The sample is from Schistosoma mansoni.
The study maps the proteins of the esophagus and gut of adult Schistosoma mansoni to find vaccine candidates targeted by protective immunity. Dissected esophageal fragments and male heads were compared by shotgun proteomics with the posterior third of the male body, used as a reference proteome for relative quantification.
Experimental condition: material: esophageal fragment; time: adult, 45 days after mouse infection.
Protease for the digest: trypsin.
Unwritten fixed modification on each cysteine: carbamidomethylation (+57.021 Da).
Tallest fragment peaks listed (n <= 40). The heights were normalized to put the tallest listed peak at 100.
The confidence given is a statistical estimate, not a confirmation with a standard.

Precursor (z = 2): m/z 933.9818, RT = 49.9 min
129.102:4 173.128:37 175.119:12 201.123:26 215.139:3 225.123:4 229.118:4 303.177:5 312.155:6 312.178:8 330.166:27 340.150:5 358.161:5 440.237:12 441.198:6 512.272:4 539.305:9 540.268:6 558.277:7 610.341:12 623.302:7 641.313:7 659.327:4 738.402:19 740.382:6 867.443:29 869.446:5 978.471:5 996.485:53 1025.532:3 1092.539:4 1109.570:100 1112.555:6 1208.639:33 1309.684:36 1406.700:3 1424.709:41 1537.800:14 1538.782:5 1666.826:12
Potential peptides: {"TVELDTVLEEQAVQHR": "near certain, 99%"}
Modified residues: none
Calculated monoisotopic mass: 1865.9483 Da
Share of listed intensity explained: 91%
Bond coverage: 14 of 15
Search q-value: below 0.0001
Protein: Putative gelsolin (A0A3Q0KUI2)
Location: 113-128
Fragment assignments:
| m/z | ion |
|---|---|
| 173.128 | a2+ |
| 175.119 | y1+ |
| 201.123 | b2+ |
| 229.118 | internal VE |
| 312.155 | b3-H2O+ |
| 312.178 | y2+ |
| 330.166 | b3+ |
| 340.150 | internal ELD-H2O |
| 358.161 | internal ELD |
| 440.237 | y3+ |
| 539.305 | y4+ |
| 540.268 | b5-H2O+ |
| 558.277 | b5+ |
| 610.341 | y5+ |
| 641.313 | b6-H2O+ |
| 659.327 | b6+ |
| 738.402 | y6+ |
| 740.382 | b7-H2O+ |
| 867.443 | y7+ |
| 978.471 | y8-H2O+ |
| 996.485 | y8+ |
| 1092.539 | y9-NH3+ |
| 1109.570 | y9+ |
| 1208.639 | y10+ |
| 1309.684 | y11+ |
| 1406.700 | y12-H2O+ |
| 1424.709 | y12+ |
| 1537.800 | y13+ |
| 1666.826 | y14+ |